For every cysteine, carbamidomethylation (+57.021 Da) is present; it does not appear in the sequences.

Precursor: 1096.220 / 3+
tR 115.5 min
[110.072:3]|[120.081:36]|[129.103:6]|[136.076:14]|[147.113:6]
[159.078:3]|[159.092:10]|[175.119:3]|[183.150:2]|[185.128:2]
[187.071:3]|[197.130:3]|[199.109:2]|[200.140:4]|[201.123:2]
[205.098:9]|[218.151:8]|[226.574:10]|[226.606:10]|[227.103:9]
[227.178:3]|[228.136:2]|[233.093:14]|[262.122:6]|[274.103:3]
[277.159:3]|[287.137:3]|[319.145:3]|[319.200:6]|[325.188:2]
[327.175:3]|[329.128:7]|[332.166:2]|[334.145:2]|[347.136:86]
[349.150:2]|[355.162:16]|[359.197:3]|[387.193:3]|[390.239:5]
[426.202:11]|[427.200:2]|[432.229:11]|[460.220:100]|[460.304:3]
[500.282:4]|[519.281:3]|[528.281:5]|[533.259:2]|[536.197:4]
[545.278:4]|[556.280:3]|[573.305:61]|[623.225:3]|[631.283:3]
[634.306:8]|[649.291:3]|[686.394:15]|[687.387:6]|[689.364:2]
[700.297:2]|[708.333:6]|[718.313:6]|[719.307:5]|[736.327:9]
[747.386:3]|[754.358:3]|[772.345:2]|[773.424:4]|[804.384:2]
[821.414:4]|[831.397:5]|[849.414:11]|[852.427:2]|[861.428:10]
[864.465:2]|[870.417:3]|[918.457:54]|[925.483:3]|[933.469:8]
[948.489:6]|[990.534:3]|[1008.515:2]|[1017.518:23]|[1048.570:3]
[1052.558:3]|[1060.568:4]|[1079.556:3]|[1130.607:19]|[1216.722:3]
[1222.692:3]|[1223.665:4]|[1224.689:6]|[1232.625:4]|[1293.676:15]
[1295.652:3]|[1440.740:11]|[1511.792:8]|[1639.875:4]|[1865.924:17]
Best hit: (fo)-GFNLILSGEFDSLPEQAFYLVGNIDEATAK, good, 90%
Monoisotopic mass: 3285.6081 Da
Share of listed intensity explained: 72%
Bonds covered: 21 of 29
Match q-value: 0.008
Species: Arabidopsis thaliana
Stretches of unproven order: G1-F2, G8-L13, P14-Q16
Peak assignments: 120.081: imm F, 129.103: y1-H2O, 136.076: imm Y, 147.113: y1, 159.078: int GE-CO, 187.071: int GE, 199.109: int PE-CO, 200.140: y2-H2O, 201.123: y2-NH3, 205.098: a2, 218.151: y2, 227.103: int PE, 227.178: int LI, 228.136: int NL, 233.093: b2, 262.122: int FN, 274.103: int SGE, 319.145: a3, 319.200: y3, 329.128: b3-H2O, 347.136: b3, 355.162: int PEQ, 390.239: y4, 426.202: int PEQA, 460.220: b4, 519.281: y5, 556.280: b5-NH3, 573.305: b5, 634.306: y6, 686.394: b6, 747.386: y7, 773.424: b7, 861.428: y8, 918.457: y9, 933.469: y17^2, 1017.518: y10, 1130.607: y11, 1293.676: y12, 1440.740: y13, 1511.792: y14, 1865.924: y17

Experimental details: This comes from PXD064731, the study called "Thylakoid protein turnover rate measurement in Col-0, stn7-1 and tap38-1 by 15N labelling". Species of origin: Arabidopsis thaliana. Proteolysis was carried out with trypsin. Setup: Orbitrap Exploris 240, HCD.